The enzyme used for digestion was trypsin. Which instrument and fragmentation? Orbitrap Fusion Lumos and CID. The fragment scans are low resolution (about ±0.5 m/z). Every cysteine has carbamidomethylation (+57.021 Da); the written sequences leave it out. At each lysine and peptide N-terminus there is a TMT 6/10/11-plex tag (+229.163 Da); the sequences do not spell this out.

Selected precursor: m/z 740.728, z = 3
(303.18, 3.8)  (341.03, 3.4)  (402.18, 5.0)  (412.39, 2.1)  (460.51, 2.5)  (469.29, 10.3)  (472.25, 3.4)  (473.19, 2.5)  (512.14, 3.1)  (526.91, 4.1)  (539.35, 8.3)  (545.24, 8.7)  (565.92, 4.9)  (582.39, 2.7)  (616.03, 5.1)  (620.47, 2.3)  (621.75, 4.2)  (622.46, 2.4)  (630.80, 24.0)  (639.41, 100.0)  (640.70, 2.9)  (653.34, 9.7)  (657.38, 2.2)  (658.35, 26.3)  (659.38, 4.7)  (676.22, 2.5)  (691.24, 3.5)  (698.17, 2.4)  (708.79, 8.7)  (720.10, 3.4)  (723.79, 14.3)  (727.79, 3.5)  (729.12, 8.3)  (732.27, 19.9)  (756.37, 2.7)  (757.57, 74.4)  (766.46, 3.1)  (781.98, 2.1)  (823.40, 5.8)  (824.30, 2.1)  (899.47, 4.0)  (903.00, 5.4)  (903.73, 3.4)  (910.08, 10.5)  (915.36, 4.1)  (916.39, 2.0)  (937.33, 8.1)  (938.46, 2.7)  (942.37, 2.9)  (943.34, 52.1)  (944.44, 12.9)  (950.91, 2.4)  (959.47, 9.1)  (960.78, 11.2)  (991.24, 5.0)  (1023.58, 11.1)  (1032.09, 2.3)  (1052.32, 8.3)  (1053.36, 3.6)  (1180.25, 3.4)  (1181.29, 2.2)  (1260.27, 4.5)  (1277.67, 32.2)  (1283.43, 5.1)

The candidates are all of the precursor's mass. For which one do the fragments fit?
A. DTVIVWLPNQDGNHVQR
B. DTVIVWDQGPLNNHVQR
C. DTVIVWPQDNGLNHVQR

Choose C, DTVIVWPQDNGLNHVQR. How many b and y ions match? 17 for A, 16 for B and 24 for C.

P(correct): 99%
Peaks accounted for: 303.18: y2+; 402.18: y3+; 469.29: y8++; 526.91: y9++; 539.35: y4+; 545.24: b3+; 630.80: y11-NH3++ or y11-H2O++; 639.41: y11++; 653.34: y5+; 658.35: b4+; 659.38: b4+ isotope; 723.79: y12-NH3++ or y12-H2O++; 727.79: b11++; 732.27: y12++; 757.57: b5+; 766.46: y6+; 781.98: y13++; 823.40: y7+; 824.30: y7+ isotope; 910.08: b14++; 937.33: y8+; 943.34: b6+; 944.44: b6+ isotope; 959.47: b15++; 1023.58: b16++; 1052.32: y9+; 1053.36: y9+ isotope; 1277.67: y11+